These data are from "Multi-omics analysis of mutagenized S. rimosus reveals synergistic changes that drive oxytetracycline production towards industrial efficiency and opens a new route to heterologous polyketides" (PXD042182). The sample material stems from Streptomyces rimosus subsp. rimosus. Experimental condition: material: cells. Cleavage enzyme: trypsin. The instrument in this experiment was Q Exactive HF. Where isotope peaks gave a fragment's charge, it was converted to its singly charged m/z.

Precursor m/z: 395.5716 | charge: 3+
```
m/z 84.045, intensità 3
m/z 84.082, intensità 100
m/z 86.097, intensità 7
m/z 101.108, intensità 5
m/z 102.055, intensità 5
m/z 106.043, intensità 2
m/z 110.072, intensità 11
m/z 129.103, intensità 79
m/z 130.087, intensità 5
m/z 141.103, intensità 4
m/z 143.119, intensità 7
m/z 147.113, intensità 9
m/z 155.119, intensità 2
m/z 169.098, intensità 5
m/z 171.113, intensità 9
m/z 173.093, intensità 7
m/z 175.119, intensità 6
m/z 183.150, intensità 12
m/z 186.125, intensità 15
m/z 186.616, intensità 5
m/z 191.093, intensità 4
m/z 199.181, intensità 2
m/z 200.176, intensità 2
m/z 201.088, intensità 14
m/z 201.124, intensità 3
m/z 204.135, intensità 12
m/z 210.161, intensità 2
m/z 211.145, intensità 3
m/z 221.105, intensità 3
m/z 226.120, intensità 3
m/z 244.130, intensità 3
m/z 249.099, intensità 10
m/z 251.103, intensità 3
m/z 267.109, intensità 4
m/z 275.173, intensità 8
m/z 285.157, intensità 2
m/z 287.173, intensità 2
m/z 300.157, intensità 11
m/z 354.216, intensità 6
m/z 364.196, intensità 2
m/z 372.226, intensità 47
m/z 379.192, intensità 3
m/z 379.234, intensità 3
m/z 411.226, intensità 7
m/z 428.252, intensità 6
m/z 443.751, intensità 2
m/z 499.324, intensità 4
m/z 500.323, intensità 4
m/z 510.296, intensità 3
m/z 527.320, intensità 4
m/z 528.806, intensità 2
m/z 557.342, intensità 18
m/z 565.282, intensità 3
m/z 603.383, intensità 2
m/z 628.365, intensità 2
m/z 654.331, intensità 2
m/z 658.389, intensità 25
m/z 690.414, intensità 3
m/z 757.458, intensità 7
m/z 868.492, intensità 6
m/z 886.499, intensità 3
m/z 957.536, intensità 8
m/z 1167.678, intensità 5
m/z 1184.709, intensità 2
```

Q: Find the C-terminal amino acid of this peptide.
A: It is lysine (K).

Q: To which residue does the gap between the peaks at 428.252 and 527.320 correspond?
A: For a gap of 99.068, the match is valine (V), with residue mass 99.068.

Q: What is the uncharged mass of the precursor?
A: The m/z less the proton mass (1.00728), all multiplied by 3, is 1183.693 Da.

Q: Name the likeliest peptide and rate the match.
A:
1. KVAEVTGKPAGK (99%)

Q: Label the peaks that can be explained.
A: 84.082 -> immonium K-NH3; 129.103 -> y1-H2O; 372.226 -> y4; 658.389 -> y7; 557.342 -> y6; 186.125 -> y2-H2O; 204.135 -> y2; 300.157 -> int. VAE; 147.113 -> y1; 275.173 -> y3; 957.536 -> y10; 757.458 -> y8; 411.226 -> b4-NH3; 428.252 -> b4; 354.216 -> y4-H2O; 868.492 -> y9-H2O; 101.108 -> a1; 130.087 -> y1-NH3; 186.616 -> y4^2; 102.055 -> immonium E; 500.323 -> y5; 141.103 -> b3-H2O^2; 527.320 -> b5; 499.324 -> a5; 379.234 -> y8^2; 211.145 -> b2-NH3; 510.296 -> b5-NH3; 226.120 -> int. PAG; 84.045 -> immonium E-H2O; 886.499 -> y9; 210.161 -> b2-H2O; 443.751 -> y9^2; 200.176 -> a2; 1184.709 -> parent; 287.173 -> int. TGK; 528.806 -> y11^2; 628.365 -> b6

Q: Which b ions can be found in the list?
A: b4, b5 and b6.

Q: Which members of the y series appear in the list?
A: y1, y2, y3, y4, y5, y6, y7, y8, y9, y10 and y11.

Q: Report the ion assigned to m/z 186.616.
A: You are looking at y4^2 at m/z 186.616, which corresponds to the last 4 residues (PAGK), charge 2+.